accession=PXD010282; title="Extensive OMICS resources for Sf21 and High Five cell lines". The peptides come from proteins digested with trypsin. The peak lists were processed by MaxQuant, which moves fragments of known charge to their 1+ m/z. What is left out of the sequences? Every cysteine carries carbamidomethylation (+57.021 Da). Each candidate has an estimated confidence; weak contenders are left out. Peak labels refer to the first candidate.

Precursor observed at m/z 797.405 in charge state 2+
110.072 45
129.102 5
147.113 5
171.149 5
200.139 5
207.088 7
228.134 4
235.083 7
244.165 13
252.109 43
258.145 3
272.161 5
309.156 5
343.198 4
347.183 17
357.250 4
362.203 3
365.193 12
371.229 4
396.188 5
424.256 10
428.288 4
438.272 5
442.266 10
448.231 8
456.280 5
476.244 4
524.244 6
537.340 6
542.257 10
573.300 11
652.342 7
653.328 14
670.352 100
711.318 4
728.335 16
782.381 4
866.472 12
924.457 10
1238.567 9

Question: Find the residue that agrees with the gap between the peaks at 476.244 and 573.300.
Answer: The separation is 97.056, consistent with proline (P) at residue mass 97.053.

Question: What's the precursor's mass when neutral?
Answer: 1592.795 Da [(m/z − 1.00728) × 2].

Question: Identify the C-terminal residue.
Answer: Lysine [K].

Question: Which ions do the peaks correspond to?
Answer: 147.113 y1 +K; 362.203 y3 +SQ; 476.244 y4 +N; 573.300 y5 +P; 670.352 y6 +P; 866.472 y8 +PV; 252.109 b2 +HN; 365.193 b3 +I; 728.335 b6 +TFD; 924.457 b8 +PV; 129.102 y1-H2O; 258.145 y2-NH3; 652.342 y6-H2O; 653.328 y6-NH3; 235.083 b2-NH3; 347.183 b3-H2O; 448.231 b4-H2O; 200.139 internal NI-CO; 228.134 internal NI; 309.156 internal PPN; 396.188 internal PPNS; 524.244 internal PPNSQ; 110.072 imm. H

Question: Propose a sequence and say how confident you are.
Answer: HNITFDPVPPNSQK
Estimated confidence: near certain
Close rivals: -

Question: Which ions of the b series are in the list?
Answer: b2, b3, b6 and b8.

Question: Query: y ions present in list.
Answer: y1, y3, y4, y5, y6 and y8.

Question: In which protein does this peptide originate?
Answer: Disks large-associated protein 5 isoform X1 (LOC118272608, A0A9R0EMF0, Spodoptera frugiperda), residues 187 to 200.